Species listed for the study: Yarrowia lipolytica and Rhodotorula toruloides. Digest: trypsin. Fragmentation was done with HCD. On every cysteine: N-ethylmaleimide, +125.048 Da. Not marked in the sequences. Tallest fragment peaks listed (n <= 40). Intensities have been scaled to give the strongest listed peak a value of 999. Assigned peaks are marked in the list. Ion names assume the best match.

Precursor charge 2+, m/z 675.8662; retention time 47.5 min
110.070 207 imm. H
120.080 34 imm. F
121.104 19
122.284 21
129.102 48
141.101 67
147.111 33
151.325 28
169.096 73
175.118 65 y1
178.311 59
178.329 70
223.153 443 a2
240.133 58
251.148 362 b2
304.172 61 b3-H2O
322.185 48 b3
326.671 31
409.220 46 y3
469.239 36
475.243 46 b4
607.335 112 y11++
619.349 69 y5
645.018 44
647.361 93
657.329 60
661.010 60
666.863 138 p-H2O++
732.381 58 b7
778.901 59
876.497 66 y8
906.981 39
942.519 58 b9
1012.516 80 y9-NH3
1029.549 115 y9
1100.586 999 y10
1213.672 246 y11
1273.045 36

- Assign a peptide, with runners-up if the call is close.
  HIAH[+15.9949]TVGPIFSR
Conf.: good